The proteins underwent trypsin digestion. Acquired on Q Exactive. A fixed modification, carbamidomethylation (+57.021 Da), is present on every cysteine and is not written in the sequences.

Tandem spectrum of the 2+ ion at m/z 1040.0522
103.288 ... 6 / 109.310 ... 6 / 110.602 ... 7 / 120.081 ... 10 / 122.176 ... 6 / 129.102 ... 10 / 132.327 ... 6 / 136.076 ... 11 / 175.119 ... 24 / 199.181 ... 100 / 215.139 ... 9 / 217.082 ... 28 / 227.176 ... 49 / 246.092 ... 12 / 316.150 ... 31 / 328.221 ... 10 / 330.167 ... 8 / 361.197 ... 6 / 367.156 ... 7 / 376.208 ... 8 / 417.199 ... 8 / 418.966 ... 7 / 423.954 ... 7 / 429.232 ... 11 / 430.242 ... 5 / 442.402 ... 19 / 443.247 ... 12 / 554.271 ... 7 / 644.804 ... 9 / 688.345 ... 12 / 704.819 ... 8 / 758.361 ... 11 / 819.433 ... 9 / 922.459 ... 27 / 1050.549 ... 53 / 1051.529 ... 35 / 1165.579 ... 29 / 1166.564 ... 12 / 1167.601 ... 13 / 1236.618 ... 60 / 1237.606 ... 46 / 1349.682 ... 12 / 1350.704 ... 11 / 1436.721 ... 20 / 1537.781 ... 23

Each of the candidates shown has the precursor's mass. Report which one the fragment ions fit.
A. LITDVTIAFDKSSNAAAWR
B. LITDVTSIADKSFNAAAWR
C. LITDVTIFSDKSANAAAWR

B, which is LITDVTSIADKSFNAAAWR.

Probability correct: 0.99
Fragment matches: immonium F (120.081), y1 (175.119), a2 (199.181), internal-IT (215.139), internal-TD (217.082), b2 (227.176), internal-TDV (316.150), b3 (328.221), internal-ITD (330.167), y2 (361.197), internal-TDVT (417.199), internal-ITDV (429.232), b4 (443.247), y6 (688.345), y8 (922.459), y9 (1050.549), y10 (1165.579), y11 (1236.618), y12 (1349.682), y13 (1436.721), y14 (1537.781)